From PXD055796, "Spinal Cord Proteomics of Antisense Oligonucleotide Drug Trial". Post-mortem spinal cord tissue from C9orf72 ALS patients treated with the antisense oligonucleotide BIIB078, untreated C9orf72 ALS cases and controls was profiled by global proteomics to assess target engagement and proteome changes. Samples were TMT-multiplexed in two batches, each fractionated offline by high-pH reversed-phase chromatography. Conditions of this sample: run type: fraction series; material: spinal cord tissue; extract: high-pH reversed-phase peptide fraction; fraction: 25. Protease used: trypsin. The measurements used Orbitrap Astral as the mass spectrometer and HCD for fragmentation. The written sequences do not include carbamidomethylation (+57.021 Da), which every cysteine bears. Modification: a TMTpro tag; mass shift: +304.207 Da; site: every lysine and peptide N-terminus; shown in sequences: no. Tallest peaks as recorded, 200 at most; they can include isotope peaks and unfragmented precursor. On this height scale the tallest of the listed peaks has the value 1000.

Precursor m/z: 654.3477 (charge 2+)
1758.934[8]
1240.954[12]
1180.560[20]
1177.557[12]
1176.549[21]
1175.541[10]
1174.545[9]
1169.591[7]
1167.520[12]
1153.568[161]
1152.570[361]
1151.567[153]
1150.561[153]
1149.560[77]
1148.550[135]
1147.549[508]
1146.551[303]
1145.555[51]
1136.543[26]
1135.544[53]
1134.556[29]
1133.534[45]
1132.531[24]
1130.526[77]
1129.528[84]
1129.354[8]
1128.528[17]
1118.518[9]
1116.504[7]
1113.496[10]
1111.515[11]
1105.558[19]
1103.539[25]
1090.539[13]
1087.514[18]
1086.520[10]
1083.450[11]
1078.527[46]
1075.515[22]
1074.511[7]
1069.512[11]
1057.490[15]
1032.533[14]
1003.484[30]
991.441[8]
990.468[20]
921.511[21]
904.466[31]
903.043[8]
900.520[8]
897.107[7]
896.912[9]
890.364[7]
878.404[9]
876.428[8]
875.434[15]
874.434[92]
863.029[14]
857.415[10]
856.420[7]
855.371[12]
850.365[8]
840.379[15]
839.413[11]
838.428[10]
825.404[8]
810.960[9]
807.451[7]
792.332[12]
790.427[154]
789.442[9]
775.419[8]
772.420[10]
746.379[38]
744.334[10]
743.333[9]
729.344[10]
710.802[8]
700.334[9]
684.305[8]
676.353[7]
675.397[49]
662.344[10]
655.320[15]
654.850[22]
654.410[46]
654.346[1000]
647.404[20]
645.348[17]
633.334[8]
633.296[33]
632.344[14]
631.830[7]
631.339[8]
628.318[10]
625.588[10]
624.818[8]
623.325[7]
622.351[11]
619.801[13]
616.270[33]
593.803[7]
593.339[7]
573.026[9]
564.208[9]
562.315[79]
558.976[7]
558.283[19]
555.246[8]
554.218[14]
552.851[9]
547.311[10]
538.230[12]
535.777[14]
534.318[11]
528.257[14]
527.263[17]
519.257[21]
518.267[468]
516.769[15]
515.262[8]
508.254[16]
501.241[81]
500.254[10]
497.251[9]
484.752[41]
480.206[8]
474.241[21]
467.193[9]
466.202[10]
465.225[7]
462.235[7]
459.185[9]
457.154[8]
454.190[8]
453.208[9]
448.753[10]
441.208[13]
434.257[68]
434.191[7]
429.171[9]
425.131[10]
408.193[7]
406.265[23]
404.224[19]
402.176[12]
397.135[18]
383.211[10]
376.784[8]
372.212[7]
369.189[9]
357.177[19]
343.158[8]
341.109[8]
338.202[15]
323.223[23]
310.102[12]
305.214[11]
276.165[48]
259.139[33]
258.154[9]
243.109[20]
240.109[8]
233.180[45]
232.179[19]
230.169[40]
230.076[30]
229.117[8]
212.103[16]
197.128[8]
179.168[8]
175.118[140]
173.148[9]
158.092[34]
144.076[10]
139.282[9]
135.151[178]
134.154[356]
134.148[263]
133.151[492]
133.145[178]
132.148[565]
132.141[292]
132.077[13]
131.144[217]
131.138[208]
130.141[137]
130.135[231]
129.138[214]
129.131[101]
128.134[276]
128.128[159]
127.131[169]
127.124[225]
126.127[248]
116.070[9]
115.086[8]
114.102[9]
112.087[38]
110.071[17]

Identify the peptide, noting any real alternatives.
  EQIDNQTR (confidence 0.99)

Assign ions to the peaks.
m/z 175.118: y1
m/z 276.165: y2
m/z 404.224: y3
m/z 518.267: y4
m/z 633.296: y5
m/z 746.379: y6
m/z 874.434: y7
m/z 434.257: b1
m/z 562.315: b2
m/z 675.397: b3
m/z 790.427: b4
m/z 904.466: b5
m/z 1032.533: b6
m/z 158.092: y1-NH3
m/z 258.154: y2-H2O
m/z 259.139: y2-NH3
m/z 500.254: y4-H2O
m/z 501.241: y4-NH3
m/z 616.270: y5-NH3
m/z 729.344: y6-NH3
m/z 856.420: y7-H2O
m/z 857.415: y7-NH3
m/z 772.420: b4-H2O
m/z 406.265: a1
m/z 534.318: a2
m/z 647.404: a3
m/z 645.348: prec-H2O^2
m/z 654.346: prec^2
m/z 343.158: internal-IDN
m/z 357.177: internal-QID
m/z 459.185: internal-DNQT
m/z 112.087: Imm-R-NH3
m/z 305.214: whole tag
m/z 126.127: reporter ion
m/z 127.124: reporter ion
m/z 127.131: reporter ion
m/z 128.128: reporter ion
m/z 128.134: reporter ion
m/z 129.131: reporter ion
m/z 129.138: reporter ion
m/z 130.135: reporter ion
m/z 130.141: reporter ion
m/z 131.138: reporter ion
m/z 131.144: reporter ion
m/z 132.141: reporter ion
m/z 132.148: reporter ion
m/z 133.145: reporter ion
m/z 133.151: reporter ion
m/z 134.148: reporter ion
m/z 134.154: reporter ion
m/z 135.151: reporter ion
m/z 654.850: prec^2 13C
m/z 875.434: y7 13C